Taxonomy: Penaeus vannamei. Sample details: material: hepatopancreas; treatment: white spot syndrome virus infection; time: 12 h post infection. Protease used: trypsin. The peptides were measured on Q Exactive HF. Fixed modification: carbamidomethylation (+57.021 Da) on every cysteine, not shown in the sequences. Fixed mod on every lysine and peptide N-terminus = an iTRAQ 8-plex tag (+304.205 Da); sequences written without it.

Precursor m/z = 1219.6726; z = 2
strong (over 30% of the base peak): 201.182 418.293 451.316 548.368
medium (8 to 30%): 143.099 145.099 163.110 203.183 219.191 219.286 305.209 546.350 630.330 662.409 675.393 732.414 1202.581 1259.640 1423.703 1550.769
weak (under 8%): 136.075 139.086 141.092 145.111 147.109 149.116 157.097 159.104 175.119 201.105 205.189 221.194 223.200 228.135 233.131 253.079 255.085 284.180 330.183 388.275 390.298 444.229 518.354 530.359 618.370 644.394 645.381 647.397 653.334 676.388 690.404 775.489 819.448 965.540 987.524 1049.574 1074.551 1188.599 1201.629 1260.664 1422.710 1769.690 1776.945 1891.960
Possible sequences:
1) LQEGPGTSNAYQLINPK - 99%
Mods: only the fixed ones | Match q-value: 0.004 | Organism: Penaeus vannamei
Peaks accounted for:
451.316 y1
548.368 y2
662.409 y3
775.489 y4
418.293 b1
546.350 b2
675.393 b3
732.414 b4
987.524 b7
1074.551 b8
1188.599 b9
1259.640 b10
1422.710 b11
1550.769 b12
1776.945 b14
530.359 y2-H2O
644.394 y3-H2O
645.381 y3-NH3
390.298 a1
518.354 a2
647.397 a3
136.075 imm(Y)
305.209 whole tag
1423.703 b11 iso1